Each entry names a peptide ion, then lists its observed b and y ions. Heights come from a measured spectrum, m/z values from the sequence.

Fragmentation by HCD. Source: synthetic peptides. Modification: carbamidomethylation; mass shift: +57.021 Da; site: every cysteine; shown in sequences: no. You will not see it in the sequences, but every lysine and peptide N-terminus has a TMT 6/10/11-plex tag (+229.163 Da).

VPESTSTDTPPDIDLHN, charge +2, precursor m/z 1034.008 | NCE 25
270.1197 ... 67 = y2
329.2386 ... 100 = b1
383.2037 ... 42 = y3
498.2307 ... 22 = y4
555.3340 ... 8 = b3
611.3148 ... 28 = y5
642.3660 ... 3 = b4
743.4137 ... 4 = b5
823.3945 ... 5 = y7
830.4457 ... 5 = b6
869.8920 ... 15 = y16(2+)
920.4472 ... 51 = y8
931.4934 ... 5 = b7
967.9809 ... 80 = b16(2+)
1021.4949 ... 36 = y9
1046.5204 ... 56 = b8
1136.5219 ... 3 = y10
1147.5680 ... 52 = b9
1456.7004 ... 9 = b12
1512.6813 ... 2 = y14
1569.7845 ... 3 = b13
1684.8115 ... 4 = b14
1738.7766 ... 6 = y16
1797.8955 ... 4 = b15

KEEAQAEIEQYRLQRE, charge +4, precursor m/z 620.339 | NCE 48
148.0604 ... 10 = y1
294.2177 ... 13 = b1(2+)
304.1616 ... 13 = y2
358.7390 ... 32 = b2(2+)
423.2603 ... 78 = b3(2+)
432.2201 ... 12 = y3
458.7788 ... 55 = b4(2+)
496.7672 ... 6 = y7(2+)
522.8081 ... 100 = b5(2+)
545.3042 ... 20 = y4
558.3267 ... 37 = b6(2+)
587.4281 ... 5 = b1
617.8306 ... 5 = y9(2+)
622.8480 ... 30 = b7(2+)
645.3510 ... 2 = b12(3+)
679.3900 ... 2 = b8(2+)
716.4707 ... 2 = b2
717.8704 ... 2 = y11(2+)
743.9113 ... 2 = b9(2+)
817.4183 ... 3 = y13(2+)
845.5133 ... 5 = b3
864.4686 ... 1 = y6
881.9396 ... 2 = y14(2+)
916.5504 ... 5 = b4
992.5272 ... 2 = y7
1115.6461 ... 1 = b6
1244.6887 ... 1 = b7

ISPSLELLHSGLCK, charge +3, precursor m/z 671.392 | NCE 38
343.2543 ... 21 = b1
376.2757 ... 29 = y1
430.2863 ... 23 = b2
465.7551 ... 45 = y6(2+)
522.2971 ... 5 = y7(2+)
536.3064 ... 42 = y2
578.8391 ... 3 = y8(2+)
610.3660 ... 11 = b9(2+)
614.3711 ... 21 = b4
643.3604 ... 2 = y9(2+)
649.3904 ... 13 = y3
653.8820 ... 10 = b10(2+)
682.3928 ... 6 = b11(2+)
706.4119 ... 62 = y4
727.4551 ... 27 = b5
738.9348 ... 2 = b12(2+)
791.9448 ... 3 = y12(2+)
793.4440 ... 100 = y5
835.4609 ... 3 = y13(2+)
856.4977 ... 85 = b6
930.5029 ... 33 = y6
969.5818 ... 52 = b7
1043.5869 ... 7 = y7
1082.6659 ... 35 = b8
1156.6710 ... 1 = y8

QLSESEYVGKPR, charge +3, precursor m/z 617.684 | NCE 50
175.1190 ... 100 = y1
272.1717 ... 32 = y2
358.2288 ... 85 = b1
471.3128 ... 34 = b2
474.7950 ... 6 = y6(2+)
558.3448 ... 28 = b3
582.8323 ... 3 = y8(2+)
686.4510 ... 12 = y4
687.3875 ... 29 = b4
774.4195 ... 21 = b5
785.5195 ... 7 = y5
903.4621 ... 18 = b6
948.5828 ... 6 = y6
1066.5254 ... 5 = b7
1164.6575 ... 6 = y8
1165.5939 ... 4 = b8
1380.7321 ... 4 = y10